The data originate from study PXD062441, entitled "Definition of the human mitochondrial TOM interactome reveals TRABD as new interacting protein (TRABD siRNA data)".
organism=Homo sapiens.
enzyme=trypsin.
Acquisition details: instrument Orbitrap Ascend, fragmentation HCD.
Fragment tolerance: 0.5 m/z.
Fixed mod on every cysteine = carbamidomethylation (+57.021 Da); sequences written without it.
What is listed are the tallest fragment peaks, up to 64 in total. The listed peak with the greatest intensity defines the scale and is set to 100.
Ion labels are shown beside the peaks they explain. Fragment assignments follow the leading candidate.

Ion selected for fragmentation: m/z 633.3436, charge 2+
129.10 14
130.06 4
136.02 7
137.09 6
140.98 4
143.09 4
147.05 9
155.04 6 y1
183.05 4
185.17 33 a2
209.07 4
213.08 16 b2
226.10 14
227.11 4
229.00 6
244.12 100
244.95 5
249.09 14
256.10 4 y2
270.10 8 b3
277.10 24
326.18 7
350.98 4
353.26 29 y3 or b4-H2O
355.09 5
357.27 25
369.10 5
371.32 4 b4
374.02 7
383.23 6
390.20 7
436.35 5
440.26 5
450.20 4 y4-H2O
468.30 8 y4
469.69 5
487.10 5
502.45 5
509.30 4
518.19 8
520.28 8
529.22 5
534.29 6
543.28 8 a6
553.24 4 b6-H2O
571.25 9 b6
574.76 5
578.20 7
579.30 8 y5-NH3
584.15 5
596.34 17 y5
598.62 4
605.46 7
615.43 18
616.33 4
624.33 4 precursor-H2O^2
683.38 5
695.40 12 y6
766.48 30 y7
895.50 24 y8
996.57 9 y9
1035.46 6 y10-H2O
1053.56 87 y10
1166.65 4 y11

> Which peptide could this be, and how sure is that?
VLGTEAVQDPTK[Label:13C(6)15N(2)]
How sure: confident, 99%

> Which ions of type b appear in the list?
b2, b3, b4 and b6.